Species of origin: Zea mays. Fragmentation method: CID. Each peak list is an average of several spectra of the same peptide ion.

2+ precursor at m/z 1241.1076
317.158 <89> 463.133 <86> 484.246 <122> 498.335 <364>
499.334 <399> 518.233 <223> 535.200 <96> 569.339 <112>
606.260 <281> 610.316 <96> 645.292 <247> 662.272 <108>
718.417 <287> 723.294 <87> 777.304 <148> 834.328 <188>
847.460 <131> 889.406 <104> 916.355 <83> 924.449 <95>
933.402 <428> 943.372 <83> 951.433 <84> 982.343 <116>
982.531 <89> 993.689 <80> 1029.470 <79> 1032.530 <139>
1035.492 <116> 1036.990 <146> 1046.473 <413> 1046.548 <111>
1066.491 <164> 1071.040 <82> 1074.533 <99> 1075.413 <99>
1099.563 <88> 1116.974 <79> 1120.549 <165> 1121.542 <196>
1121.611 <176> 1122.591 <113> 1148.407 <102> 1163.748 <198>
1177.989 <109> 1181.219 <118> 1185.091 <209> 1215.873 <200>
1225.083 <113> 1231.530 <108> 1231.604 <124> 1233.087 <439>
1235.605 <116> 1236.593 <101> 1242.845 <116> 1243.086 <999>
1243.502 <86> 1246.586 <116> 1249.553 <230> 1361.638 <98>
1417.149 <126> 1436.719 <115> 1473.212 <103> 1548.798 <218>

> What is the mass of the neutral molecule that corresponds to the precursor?
Neutral mass = 2 × (m/z − 1.00728) = 2480.201 Da.

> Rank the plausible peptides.
NQFQSGN(deam)GVITVDC(cam)IEGYPLIR
Confidence in the match: 90%

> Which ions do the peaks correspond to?
  933.402 b9
  1046.473 b10
  498.335 y4
  718.417 y6
  518.233 b4
  1548.798 y13
  1121.542 y9 13C
  834.328 b8
  1120.549 y9
  777.304 b7
  847.460 y7
  1235.605 y10
  1246.586 b12
  1046.548 y19 2+
  662.272 b6
  1236.593 y10 13C
  1361.638 b13
  916.355 b9-NH3
  1029.470 b10-NH3

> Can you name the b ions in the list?
b4, b6, b7, b8, b9, b10, b12 and b13.